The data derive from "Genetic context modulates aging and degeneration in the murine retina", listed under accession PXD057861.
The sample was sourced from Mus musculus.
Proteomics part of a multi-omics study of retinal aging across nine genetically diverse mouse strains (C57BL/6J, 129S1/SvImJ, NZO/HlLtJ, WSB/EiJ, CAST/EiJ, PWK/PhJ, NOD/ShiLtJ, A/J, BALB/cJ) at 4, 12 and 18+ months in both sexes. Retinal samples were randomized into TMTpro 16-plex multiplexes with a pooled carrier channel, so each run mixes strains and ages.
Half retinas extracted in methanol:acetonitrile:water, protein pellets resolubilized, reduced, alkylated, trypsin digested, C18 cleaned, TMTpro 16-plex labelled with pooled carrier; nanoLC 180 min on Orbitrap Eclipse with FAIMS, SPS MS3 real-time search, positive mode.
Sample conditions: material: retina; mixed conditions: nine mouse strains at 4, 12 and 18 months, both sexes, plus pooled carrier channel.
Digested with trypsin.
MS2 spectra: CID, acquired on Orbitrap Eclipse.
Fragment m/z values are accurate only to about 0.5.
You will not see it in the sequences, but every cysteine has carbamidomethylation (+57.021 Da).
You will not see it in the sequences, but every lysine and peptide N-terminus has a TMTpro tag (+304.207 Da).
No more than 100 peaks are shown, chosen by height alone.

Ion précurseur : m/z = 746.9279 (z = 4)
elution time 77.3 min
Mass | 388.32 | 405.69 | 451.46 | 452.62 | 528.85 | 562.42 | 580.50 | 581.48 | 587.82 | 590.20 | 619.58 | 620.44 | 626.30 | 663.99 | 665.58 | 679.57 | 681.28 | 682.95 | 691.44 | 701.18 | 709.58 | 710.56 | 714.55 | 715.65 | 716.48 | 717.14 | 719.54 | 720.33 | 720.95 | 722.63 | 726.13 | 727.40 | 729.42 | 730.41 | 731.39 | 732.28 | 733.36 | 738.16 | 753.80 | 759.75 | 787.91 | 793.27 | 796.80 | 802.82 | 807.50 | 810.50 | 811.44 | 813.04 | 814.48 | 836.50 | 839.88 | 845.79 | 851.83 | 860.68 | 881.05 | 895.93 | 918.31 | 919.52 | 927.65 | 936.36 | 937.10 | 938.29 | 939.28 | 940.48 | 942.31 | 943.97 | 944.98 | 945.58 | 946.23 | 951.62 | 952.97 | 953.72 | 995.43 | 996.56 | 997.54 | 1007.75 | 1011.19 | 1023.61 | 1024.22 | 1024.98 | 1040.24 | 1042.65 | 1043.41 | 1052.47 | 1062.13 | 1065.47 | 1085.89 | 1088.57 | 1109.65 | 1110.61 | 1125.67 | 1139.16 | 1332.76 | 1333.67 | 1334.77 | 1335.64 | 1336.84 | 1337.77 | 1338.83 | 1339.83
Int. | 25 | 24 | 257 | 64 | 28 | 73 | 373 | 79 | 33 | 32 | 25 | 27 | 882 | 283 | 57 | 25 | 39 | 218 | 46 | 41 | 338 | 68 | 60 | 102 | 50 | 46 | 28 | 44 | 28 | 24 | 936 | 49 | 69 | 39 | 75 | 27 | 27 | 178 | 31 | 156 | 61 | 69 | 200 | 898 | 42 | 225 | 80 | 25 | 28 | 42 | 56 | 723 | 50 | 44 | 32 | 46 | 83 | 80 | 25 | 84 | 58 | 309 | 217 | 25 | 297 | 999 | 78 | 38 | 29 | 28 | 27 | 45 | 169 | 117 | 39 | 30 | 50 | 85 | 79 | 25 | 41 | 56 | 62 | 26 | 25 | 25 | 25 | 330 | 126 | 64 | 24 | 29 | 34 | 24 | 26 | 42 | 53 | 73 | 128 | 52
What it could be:
  QRPEGIKPVFDLGETEEK | 99%
Modified residues: only the fixed ones
Precursor error: +0.8 ppm
Matched intensity: 56%
Bonds covered: 7 of 17
From protein: MAP kinase-activating death domain protein (Madd, Q80U28)
Neutral mass: 2983.682 Da
Stretches of unproven order: Q1-D11
Identified fragments: 726.13 (b14(3+)), 802.82 (b16(3+)), 626.30 (b11(3+)), 845.79 (b17(3+)), 580.50 (y2), 709.58 (y3), 1088.57 (b14(2+)), 938.29 (b11(2+)), 663.99 (b12(3+)), 451.46 (y1), 810.50 (y4), 682.95 (b13(3+)), 995.43 (b12(2+)), 759.75 (b15(3+)), 1109.65 (y7), 1023.61 (b13(2+)), 811.44 (y4 M+1), 581.48 (y2 M+1), 710.56 (y3 M+1), 1110.61 (y7 M+1), 452.62 (y1 M+1)